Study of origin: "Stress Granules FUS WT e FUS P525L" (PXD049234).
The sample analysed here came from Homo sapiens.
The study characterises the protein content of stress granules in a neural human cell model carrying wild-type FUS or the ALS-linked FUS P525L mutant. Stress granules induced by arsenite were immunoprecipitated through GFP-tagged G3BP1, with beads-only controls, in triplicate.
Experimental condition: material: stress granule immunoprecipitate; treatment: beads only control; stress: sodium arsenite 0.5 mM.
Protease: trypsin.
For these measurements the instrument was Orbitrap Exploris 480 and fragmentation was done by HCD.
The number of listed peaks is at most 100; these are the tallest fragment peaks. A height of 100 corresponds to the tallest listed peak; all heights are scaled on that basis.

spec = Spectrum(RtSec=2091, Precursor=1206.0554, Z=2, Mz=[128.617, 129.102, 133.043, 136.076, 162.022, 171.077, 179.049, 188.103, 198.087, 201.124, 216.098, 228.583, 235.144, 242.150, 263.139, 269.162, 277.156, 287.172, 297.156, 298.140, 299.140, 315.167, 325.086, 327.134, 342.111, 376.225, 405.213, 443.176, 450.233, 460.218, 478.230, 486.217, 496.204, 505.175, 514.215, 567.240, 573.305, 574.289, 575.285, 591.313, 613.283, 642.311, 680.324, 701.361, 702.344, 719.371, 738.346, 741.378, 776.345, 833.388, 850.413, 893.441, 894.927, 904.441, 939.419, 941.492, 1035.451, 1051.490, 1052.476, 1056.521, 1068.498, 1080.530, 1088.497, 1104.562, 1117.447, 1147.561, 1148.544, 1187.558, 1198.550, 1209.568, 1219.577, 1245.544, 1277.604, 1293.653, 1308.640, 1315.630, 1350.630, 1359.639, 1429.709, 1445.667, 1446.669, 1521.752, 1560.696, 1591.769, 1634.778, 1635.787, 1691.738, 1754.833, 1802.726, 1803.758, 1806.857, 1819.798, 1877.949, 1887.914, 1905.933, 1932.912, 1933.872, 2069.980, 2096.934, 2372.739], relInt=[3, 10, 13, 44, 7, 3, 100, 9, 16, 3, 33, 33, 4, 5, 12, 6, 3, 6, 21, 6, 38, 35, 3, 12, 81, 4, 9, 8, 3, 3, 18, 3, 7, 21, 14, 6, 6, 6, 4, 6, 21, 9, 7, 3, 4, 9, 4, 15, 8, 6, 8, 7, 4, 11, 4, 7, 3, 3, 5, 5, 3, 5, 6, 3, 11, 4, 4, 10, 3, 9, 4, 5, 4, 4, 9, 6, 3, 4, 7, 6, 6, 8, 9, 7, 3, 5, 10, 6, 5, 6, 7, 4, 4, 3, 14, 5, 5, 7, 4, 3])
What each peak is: y1 = 179.049, y2 = 342.111, y3 = 505.175, y16 = 1933.872, y17 = 2096.934, b2 = 216.098, b3 = 315.167, b4 = 478.230, b5 = 591.313, b6 = 719.371, b7 = 850.413, b9 = 1051.490, b14 = 1635.787, b16^2 = 904.441, b18 = 2069.980, y15-NH3 = 1803.758, b2-H2O = 198.087, b3-H2O = 297.156, b3-NH3 = 298.140, b4-H2O = 460.218, b5-H2O = 573.305, b5-NH3 = 574.289, b6-H2O = 701.361, b6-NH3 = 702.344, b7-NH3 = 833.388, a2 = 188.103, a3 = 287.172, a4 = 450.233, internal-TV = 201.124, internal-VY-CO = 235.144, internal-LQ = 242.150, internal-VY = 263.139, internal-YL = 277.156, internal-YY-CO = 299.140, internal-YY = 327.134, internal-VYL = 376.225, internal-YLQ = 405.213, imm C(cam) = 133.043, imm Y = 136.076, b5-NH3 13C = 575.285
Top hit: NTVYLQMNSLRAEDTAVYYC[+57.0215]
Chance of being right: 99%
Could also be: -
Molecular formula: C104H159N27O35S2
Monoisotopic mass: 2410.0933 Da
Precursor mass error: +1.2 ppm
Explained intensity: 59%
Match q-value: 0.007
Protein match: Immunoglobulin alpha-2 heavy chain (P0DOX2)
Measured neutral mass: 2410.096 Da
Termini: one end was not made by the enzyme